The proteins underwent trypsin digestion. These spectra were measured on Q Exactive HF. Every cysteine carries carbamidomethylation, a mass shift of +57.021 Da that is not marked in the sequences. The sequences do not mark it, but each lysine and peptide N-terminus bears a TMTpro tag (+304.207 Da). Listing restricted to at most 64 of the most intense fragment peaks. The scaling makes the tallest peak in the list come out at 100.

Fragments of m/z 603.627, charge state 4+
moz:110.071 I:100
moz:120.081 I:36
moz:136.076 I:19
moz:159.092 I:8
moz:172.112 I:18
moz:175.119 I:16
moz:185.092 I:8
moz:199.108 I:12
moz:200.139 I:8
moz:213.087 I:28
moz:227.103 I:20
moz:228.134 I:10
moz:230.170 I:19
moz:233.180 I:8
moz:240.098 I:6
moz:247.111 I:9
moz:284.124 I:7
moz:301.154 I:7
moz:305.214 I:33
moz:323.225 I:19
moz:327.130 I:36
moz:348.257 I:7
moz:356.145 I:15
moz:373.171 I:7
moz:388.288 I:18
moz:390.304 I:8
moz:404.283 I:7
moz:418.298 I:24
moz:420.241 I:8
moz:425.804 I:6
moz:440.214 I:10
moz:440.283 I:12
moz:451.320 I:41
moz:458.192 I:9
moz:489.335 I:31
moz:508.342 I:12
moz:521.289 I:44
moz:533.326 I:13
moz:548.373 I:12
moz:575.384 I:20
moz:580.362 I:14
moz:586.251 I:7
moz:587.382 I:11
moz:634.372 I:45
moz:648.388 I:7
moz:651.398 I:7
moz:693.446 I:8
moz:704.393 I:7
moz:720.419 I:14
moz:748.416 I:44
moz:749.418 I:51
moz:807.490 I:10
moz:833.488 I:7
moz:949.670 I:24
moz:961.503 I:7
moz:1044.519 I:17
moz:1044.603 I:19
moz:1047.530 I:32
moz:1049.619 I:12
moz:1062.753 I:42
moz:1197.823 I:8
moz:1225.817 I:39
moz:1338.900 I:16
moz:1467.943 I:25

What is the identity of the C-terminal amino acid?
K = lysine.

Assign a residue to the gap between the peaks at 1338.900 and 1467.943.
Observed 129.043, residue mass 129.043, matched to glutamate (E).

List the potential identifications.
- KLVIYLEHNLEK - very likely, 90%
- LKVIYLEHNLEK - long shot, 5%
Two adjacent residues could be the other way round.

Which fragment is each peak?
451.320 = y1 +K | 580.362 = y2 +E | 693.446 = y3 +L | 807.490 = y4 +N | 425.804 = b2^2 +KL | 949.670 = b3 +V | 1062.753 = b4 +I | 1225.817 = b5 +Y | 1338.900 = b6 +L | 1467.943 = b7 +E | 1197.823 = a5 | 110.071 = imm H | 136.076 = imm Y | 305.214 = intact tag

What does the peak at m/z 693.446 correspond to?
The ion y3 gives the peak at m/z 693.446; it corresponds to the last 3 residues (LEK), charge 1+.